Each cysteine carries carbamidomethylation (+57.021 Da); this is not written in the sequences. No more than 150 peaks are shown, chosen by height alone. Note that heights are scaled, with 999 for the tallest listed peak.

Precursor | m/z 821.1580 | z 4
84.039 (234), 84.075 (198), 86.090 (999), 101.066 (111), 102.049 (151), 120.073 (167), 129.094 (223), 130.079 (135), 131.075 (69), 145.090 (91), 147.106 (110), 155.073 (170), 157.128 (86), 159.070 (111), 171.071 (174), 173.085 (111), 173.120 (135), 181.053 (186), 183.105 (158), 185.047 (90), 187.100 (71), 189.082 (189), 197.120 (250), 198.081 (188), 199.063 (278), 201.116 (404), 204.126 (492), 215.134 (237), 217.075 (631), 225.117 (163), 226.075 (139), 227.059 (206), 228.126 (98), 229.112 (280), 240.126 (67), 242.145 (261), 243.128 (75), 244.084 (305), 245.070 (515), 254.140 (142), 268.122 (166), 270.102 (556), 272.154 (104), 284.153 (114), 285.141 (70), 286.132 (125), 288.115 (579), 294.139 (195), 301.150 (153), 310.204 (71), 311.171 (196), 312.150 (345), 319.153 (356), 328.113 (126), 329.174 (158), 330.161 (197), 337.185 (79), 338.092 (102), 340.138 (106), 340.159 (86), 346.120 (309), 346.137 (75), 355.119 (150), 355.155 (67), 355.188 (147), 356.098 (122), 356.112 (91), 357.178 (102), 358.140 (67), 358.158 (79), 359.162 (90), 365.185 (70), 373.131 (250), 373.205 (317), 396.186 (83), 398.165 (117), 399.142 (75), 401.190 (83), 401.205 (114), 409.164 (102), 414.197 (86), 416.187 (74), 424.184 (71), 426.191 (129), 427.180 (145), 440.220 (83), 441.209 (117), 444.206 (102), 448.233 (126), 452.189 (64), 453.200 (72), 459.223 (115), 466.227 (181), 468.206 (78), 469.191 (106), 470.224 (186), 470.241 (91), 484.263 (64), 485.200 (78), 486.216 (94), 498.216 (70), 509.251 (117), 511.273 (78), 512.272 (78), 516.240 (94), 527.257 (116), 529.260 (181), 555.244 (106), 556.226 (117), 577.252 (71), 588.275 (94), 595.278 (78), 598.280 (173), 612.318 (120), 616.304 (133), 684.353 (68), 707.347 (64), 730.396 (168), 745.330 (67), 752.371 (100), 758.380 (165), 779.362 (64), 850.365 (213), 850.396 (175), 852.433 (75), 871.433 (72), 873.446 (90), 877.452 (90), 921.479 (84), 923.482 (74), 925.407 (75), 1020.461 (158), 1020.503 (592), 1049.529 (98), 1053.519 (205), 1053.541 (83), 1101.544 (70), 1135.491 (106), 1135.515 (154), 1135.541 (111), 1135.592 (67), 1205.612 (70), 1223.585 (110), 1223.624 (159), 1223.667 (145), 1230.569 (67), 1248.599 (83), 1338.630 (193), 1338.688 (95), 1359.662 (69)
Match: unknown
Measured neutral mass: 3280.603 Da

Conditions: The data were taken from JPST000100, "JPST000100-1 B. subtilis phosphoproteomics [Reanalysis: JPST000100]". organism=Bacillus subtilis. Conditions of this sample: extract: phosphopeptide enrichment. Proteins were cut into peptides with trypsin. The mass spectrometer used for acquisition was TripleTOF 5600.